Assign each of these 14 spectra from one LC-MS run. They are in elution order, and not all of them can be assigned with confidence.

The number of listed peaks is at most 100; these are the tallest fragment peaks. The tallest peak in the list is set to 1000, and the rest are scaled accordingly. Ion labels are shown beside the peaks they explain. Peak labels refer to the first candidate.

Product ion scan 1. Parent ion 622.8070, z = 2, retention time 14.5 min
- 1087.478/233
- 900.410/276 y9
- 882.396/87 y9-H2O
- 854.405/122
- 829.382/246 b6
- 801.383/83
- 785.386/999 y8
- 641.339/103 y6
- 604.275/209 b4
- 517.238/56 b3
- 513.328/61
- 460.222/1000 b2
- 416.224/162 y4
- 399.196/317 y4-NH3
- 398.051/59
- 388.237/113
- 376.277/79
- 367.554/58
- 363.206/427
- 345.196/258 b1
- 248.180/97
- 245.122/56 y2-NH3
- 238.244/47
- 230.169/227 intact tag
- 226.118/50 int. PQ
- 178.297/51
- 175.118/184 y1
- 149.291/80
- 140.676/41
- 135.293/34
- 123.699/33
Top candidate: [TMT6plex]-DN[Deamidated]GSPQPGSR
Certainty: high, 99%
Modifications: a TMT 6/10/11-plex tag on the N-terminus and deamidation on N2
Observed mass: 1243.599 Da

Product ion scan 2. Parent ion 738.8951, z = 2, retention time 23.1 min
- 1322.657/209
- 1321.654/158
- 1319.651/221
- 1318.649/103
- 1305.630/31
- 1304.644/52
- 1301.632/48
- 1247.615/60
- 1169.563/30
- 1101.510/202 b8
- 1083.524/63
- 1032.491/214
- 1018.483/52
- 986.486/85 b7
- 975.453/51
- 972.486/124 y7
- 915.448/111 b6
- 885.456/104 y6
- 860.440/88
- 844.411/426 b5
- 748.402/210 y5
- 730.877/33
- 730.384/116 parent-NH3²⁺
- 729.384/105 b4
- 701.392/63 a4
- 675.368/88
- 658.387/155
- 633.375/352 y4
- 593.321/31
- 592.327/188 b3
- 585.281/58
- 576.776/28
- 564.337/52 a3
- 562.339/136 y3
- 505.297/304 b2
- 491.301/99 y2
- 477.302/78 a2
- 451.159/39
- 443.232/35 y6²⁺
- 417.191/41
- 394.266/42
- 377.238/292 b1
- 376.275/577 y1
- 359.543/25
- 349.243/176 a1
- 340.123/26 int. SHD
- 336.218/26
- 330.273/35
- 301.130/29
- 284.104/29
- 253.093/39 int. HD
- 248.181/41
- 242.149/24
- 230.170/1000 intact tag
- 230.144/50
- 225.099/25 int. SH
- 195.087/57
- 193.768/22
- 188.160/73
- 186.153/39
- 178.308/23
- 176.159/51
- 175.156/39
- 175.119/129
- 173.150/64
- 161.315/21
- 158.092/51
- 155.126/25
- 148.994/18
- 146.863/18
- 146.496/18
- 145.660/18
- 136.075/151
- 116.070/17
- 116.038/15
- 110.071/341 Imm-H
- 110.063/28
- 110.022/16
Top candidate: [TMT6plex]-FQSHDAADK[TMT6plex]
Certainty: high, 99%
Modifications: a TMT 6/10/11-plex tag on the N-terminus and a TMT 6/10/11-plex tag on K9
Observed mass: 1475.776 Da

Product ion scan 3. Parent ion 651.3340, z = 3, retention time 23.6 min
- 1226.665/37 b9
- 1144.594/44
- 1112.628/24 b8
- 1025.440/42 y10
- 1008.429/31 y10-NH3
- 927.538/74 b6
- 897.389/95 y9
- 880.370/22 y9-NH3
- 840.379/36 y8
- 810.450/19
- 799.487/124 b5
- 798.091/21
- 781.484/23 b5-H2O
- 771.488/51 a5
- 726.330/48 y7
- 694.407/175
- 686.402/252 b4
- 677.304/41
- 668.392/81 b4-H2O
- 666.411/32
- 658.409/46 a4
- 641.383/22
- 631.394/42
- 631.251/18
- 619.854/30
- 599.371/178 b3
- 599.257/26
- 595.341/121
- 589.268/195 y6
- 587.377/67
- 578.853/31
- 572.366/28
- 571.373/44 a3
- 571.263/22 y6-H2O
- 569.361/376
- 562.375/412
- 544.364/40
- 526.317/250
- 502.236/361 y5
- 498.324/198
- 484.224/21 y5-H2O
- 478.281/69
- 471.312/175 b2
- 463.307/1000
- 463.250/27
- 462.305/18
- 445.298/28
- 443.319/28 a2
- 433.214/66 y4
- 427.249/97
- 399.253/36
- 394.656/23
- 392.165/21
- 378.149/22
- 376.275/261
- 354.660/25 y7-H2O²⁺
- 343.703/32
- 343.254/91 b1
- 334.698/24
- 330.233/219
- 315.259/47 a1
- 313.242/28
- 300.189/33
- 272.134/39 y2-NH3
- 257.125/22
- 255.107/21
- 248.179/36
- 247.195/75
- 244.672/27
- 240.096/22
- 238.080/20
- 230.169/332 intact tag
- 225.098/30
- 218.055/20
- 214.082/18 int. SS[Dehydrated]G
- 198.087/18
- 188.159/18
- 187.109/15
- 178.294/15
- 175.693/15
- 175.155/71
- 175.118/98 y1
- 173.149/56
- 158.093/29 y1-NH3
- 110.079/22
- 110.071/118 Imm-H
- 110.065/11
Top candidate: [TMT6plex]-LQQSLQQGNHSS[Dehydrated]GSNR
Certainty: fairly high, 85%
Alternative assignments: [TMT6plex]-LQQSLQQGNHSSGS[Dehydrated]NR (very low, 5%)
Modifications: a TMT 6/10/11-plex tag on the N-terminus and dehydration on S12
Observed mass: 1950.980 Da

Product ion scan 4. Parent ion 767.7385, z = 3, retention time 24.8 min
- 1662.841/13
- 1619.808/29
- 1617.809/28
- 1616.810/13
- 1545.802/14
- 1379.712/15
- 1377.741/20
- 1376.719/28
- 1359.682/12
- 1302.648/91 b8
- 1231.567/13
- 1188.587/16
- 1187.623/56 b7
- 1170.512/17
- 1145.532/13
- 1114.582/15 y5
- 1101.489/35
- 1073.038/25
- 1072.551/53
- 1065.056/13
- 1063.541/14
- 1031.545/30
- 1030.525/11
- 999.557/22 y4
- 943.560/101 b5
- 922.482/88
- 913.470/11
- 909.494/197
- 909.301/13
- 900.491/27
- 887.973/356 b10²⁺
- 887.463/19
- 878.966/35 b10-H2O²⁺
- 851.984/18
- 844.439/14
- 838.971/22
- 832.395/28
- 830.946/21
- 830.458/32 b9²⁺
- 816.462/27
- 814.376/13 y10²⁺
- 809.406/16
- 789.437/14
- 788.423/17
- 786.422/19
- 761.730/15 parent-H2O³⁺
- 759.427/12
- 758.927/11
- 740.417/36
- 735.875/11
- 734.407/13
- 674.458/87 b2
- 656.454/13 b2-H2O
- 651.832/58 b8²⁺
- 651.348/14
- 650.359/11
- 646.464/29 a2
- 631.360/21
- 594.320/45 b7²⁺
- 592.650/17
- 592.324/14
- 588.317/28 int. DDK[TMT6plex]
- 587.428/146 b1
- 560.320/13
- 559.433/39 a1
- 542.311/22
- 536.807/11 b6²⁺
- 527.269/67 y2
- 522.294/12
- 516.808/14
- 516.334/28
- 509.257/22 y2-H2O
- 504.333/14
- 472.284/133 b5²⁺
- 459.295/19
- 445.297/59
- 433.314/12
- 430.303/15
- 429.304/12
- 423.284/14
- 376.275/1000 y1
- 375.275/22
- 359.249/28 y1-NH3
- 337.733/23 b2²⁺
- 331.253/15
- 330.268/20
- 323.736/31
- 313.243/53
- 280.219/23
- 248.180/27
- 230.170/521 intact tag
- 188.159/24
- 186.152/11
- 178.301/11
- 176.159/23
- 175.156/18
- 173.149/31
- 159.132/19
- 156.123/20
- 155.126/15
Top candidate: [TMT6plex]-K[TMT6plex]SPGDEDDK[TMT6plex]DC[Trioxidation]K[TMT6plex]
Certainty: fairly high, 90%
Modifications: a TMT 6/10/11-plex tag on the N-terminus, a TMT 6/10/11-plex tag on K1, a TMT 6/10/11-plex tag on K9, trioxidation on C11 and a TMT 6/10/11-plex tag on K12
Observed mass: 2300.194 Da

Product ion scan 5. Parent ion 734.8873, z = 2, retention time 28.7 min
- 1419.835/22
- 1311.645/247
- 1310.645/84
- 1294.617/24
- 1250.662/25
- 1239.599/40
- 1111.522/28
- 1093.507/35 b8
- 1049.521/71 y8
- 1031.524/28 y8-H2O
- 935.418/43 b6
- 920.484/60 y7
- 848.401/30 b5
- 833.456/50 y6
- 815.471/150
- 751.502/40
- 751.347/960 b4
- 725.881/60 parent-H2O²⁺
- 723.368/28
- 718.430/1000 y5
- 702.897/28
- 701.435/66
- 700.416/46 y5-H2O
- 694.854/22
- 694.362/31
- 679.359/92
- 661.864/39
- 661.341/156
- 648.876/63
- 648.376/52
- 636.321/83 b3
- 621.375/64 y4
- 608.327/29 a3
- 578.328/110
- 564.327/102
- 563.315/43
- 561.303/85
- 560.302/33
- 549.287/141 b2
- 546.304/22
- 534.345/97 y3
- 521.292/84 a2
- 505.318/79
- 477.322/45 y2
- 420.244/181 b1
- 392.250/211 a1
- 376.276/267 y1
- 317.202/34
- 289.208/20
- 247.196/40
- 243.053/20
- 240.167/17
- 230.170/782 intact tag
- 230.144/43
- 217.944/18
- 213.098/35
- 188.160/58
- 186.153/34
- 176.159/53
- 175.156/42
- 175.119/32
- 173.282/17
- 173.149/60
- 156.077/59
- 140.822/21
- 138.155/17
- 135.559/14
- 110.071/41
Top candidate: [TMT6plex]-W[Trp->Kynurenin]ESDPSGTK[TMT6plex]
Certainty: fairly high, 90%
Modifications: a TMT 6/10/11-plex tag on the N-terminus, oxidation to kynurenine on W1 and a TMT 6/10/11-plex tag on K9
Observed mass: 1467.760 Da

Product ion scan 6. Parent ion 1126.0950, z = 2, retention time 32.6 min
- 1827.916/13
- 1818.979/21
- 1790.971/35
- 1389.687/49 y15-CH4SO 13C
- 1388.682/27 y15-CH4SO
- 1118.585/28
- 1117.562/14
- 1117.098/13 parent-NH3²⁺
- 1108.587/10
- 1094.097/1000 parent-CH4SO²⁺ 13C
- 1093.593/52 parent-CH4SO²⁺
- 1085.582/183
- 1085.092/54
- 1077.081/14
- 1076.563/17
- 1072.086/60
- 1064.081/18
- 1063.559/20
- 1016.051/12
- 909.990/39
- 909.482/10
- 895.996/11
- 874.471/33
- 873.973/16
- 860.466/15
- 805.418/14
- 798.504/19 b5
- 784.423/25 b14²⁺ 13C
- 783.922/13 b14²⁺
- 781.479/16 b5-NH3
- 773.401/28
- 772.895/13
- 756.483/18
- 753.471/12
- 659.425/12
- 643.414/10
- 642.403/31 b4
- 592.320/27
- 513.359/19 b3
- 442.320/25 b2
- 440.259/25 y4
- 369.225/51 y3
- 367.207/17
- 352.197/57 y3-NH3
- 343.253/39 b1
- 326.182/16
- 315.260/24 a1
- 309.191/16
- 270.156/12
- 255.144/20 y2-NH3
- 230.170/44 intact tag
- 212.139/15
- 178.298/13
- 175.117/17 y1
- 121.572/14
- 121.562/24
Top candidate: [TMT6plex]-IVAERPGTNSTGPGPM[Oxidation]APPR isolated at M+1
Certainty: medium, 75%
Alternative assignments: [TMT6plex]-IVAERPGTNSTGP[Oxidation]GPMAPPR isolated at M+1 (very low, 5%); [TMT6plex]-IVAERP[Oxidation]GTNSTGPGPMAPPR isolated at M+1 (very low, 5%)
Observed mass: 2250.175 Da (M+1 peak)

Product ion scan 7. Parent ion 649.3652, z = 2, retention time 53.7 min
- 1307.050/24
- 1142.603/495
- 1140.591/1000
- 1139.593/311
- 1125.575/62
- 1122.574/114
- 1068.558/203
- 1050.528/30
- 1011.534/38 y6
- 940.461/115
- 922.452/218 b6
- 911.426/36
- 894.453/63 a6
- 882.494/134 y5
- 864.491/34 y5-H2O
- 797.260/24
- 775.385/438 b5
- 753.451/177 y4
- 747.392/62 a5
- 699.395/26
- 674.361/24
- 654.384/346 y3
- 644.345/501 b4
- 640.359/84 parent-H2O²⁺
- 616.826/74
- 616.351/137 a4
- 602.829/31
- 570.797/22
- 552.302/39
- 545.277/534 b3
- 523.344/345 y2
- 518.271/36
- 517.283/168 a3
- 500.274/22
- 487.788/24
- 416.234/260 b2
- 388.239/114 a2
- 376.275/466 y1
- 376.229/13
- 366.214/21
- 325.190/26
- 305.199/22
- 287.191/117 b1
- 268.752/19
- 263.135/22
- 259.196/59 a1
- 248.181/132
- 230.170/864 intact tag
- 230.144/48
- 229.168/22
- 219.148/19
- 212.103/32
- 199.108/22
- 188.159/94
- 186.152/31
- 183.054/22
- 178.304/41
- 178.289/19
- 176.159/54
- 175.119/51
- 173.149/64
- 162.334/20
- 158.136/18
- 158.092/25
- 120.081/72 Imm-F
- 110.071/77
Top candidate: [TMT6plex]-GEEVMFK[TMT6plex]
Certainty: high, 99%
Modifications: a TMT 6/10/11-plex tag on the N-terminus and a TMT 6/10/11-plex tag on K7
Observed mass: 1296.716 Da

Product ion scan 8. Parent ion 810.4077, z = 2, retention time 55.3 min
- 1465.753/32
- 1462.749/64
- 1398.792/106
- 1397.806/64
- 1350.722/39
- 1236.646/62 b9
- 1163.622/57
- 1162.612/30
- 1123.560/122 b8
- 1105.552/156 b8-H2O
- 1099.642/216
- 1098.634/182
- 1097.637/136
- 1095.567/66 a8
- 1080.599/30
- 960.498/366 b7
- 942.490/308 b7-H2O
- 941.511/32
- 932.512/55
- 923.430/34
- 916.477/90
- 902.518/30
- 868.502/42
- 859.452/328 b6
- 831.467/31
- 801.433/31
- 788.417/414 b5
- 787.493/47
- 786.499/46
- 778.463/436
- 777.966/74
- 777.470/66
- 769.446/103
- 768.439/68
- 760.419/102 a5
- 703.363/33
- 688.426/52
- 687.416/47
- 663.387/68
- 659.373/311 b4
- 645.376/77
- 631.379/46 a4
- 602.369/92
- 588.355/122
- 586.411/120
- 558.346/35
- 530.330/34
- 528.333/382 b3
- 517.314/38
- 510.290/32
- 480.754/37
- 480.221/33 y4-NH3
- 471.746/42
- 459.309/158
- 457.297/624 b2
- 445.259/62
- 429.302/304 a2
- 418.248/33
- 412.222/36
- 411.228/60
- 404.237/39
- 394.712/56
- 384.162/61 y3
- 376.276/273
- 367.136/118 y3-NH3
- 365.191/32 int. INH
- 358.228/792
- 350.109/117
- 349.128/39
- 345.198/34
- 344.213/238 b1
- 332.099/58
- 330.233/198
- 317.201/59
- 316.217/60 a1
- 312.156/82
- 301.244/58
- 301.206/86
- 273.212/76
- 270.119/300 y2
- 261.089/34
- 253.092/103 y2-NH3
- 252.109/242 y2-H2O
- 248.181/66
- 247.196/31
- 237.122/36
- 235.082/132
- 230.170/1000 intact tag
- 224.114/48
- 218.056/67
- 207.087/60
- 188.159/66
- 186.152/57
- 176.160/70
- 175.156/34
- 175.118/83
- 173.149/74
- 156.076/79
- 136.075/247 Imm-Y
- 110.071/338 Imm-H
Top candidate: [TMT6plex]-NLAMEATYINHN
Certainty: high, 99%
Modifications: a TMT 6/10/11-plex tag on the N-terminus
Observed mass: 1618.801 Da

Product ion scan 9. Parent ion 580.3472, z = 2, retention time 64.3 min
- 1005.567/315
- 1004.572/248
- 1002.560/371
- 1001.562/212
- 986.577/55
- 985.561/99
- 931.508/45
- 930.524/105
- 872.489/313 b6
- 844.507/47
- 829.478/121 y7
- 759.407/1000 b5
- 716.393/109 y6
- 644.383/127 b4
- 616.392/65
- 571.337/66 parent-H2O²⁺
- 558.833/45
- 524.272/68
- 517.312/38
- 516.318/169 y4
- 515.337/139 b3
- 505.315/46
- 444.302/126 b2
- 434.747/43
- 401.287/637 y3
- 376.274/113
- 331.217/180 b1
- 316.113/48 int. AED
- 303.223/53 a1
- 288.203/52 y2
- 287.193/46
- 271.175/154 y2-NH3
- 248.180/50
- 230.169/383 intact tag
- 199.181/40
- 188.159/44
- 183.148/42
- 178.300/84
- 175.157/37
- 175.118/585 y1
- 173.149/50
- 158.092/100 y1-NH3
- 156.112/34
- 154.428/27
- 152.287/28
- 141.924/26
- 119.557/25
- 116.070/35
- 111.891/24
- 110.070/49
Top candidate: [TMT6plex]-TLAEDILR
Certainty: high, 99%
Modifications: a TMT 6/10/11-plex tag on the N-terminus
Observed mass: 1158.680 Da

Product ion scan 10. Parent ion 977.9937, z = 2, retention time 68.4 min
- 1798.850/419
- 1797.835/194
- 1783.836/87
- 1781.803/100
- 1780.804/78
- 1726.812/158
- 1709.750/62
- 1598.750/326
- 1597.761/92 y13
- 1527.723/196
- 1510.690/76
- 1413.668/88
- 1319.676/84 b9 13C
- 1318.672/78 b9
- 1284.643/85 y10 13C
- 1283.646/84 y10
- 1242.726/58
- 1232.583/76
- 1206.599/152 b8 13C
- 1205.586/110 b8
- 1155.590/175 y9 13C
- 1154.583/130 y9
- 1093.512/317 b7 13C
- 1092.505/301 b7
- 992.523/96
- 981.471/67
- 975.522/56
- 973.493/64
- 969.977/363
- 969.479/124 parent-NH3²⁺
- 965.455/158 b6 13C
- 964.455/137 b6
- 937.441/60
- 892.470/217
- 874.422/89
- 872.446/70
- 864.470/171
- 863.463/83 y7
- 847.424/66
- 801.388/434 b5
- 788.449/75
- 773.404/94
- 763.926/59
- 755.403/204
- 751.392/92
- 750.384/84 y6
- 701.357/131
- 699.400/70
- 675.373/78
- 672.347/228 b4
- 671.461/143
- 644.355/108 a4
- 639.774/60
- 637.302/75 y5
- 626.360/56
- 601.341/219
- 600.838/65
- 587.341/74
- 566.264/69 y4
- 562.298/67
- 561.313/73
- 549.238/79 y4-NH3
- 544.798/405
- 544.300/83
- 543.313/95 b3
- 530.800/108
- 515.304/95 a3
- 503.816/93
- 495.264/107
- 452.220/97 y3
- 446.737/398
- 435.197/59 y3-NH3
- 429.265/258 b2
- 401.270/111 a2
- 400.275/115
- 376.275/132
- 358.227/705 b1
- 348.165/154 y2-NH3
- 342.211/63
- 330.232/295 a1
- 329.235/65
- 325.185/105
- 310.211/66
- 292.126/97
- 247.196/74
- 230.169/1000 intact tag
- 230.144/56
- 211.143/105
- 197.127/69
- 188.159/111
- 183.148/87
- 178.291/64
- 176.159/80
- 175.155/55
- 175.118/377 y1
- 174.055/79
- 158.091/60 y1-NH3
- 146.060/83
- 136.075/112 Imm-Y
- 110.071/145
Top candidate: [TMT6plex]-QANEEYQILANSW[Trp->Kynurenin]R
Certainty: fairly high, 90%
Modifications: a TMT 6/10/11-plex tag on the N-terminus and oxidation to kynurenine on W13
Observed mass: 1953.973 Da

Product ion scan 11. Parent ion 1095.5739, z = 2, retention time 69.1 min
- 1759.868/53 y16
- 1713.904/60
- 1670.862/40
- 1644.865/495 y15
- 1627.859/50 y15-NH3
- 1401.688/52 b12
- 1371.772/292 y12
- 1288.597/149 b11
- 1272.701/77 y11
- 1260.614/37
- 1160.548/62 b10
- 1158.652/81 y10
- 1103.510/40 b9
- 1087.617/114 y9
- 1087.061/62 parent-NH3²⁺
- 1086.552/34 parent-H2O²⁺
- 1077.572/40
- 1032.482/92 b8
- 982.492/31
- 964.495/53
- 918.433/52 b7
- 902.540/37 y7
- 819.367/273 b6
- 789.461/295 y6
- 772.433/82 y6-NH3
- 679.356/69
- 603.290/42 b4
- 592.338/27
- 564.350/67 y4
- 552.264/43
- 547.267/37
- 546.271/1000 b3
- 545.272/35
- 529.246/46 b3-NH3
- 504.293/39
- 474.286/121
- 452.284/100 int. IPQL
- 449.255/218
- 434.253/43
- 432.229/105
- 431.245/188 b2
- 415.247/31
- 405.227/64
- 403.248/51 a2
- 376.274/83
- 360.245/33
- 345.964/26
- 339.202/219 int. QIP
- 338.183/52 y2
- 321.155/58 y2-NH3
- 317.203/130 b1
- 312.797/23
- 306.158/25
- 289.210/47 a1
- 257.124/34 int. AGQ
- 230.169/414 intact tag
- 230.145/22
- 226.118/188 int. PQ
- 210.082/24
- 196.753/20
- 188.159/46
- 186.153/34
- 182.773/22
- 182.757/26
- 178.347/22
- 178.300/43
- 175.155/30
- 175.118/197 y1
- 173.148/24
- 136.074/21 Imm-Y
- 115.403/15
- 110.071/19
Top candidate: [TMT6plex]-SNN[Deamidated]GTDVNAGQIPQLLYR
Certainty: high, 99%
Modifications: a TMT 6/10/11-plex tag on the N-terminus and deamidation on N3
Observed mass: 2189.133 Da

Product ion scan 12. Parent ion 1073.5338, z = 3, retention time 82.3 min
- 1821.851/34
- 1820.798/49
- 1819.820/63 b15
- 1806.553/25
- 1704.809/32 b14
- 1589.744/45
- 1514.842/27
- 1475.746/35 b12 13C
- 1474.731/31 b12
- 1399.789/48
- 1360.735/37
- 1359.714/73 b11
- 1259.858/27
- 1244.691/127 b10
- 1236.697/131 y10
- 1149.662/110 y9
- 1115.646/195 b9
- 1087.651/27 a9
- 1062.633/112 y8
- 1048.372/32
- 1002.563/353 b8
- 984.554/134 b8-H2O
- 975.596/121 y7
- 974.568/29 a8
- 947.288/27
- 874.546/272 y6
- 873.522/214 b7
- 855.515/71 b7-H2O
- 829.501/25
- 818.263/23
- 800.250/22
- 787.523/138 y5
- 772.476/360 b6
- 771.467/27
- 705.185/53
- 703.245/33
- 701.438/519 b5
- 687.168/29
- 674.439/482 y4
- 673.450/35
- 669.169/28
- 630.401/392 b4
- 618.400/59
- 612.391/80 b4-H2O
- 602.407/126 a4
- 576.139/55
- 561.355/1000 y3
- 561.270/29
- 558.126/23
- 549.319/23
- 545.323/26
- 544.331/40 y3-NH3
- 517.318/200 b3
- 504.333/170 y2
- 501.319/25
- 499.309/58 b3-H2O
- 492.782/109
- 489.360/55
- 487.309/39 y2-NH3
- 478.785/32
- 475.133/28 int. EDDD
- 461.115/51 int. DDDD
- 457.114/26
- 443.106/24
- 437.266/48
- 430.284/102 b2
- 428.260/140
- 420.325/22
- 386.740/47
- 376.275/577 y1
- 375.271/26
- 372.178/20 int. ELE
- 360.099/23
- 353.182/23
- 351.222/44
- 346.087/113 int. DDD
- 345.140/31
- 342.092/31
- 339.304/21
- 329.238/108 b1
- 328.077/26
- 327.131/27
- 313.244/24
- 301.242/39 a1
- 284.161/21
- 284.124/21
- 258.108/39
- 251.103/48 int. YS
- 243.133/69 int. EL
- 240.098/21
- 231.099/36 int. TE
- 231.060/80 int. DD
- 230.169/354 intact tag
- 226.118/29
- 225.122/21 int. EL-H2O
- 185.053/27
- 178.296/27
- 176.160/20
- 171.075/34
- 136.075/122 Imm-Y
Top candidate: [TMT6plex]-VTSIAATELEDDDDDYSSSTSLLGQK[TMT6plex]
Certainty: high, 99%
Modifications: a TMT 6/10/11-plex tag on the N-terminus and a TMT 6/10/11-plex tag on K26
Observed mass: 3217.580 Da

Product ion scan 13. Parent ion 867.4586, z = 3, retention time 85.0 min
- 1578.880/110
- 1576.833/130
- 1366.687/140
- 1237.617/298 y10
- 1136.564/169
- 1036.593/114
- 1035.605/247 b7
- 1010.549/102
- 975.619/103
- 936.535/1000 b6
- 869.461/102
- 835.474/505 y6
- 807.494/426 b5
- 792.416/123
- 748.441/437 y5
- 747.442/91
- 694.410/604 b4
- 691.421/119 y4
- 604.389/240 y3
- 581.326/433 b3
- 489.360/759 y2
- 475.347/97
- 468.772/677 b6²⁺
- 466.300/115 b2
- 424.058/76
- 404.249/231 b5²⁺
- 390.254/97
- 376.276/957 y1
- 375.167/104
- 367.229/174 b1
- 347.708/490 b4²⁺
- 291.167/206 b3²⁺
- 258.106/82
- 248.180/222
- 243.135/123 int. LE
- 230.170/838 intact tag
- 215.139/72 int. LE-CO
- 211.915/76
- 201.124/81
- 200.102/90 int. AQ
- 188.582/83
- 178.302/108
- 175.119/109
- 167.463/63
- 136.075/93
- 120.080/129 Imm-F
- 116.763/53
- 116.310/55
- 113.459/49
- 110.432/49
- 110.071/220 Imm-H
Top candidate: [TMT6plex]-HVDLLEVAQETD[Dehydrated]GFSGSDLK[TMT6plex]
Certainty: medium, 80%
Alternative assignments: [TMT6plex]-HVDLLEVAQET[Dehydrated]DGFSGSDLK[TMT6plex] (very low, 5%)
Observed mass: 2599.354 Da

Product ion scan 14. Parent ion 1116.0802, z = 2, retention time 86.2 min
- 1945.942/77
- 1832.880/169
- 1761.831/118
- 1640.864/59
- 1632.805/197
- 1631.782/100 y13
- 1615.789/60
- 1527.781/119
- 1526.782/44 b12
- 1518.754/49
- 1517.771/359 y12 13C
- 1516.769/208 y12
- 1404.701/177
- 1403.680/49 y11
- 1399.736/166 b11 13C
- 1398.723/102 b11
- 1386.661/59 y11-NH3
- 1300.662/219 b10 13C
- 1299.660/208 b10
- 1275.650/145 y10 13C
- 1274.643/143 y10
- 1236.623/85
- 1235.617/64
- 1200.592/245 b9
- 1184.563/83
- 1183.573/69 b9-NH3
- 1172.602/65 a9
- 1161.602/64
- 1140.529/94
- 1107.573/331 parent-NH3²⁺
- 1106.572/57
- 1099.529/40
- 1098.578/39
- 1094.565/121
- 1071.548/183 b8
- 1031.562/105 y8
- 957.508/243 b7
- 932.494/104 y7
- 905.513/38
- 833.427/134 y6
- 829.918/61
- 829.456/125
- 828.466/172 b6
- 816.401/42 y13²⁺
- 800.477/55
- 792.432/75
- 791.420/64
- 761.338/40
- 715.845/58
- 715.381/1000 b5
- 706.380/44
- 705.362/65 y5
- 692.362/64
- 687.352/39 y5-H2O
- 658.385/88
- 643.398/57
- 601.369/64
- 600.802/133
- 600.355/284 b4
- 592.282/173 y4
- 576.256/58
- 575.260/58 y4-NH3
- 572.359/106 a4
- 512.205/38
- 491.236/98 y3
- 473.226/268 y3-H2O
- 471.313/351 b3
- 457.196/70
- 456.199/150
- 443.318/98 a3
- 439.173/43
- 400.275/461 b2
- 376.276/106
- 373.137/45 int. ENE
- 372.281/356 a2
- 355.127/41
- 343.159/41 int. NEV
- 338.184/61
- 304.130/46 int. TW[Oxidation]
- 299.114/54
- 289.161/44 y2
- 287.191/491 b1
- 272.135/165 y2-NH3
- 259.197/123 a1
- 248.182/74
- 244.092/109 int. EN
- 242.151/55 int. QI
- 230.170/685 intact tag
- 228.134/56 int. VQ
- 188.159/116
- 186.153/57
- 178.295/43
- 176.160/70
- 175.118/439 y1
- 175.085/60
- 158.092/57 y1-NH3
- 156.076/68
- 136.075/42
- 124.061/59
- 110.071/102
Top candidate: [TMT6plex]-GLAEDIENEVVQITW[Oxidation]NR
Certainty: fairly high, 90%
Modifications: a TMT 6/10/11-plex tag on the N-terminus and oxidation on W15
Observed mass: 2230.146 Da

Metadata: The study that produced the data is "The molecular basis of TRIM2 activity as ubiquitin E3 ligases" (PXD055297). The study covers Homo sapiens and Mus musculus. Experimental condition: method: TMT isobaric labelling, high pH reversed-phase fractionation, nanoLC-MS/MS DDA; fraction: fraction 10. Protein digestion was performed with trypsin. The method of fragmentation was HCD.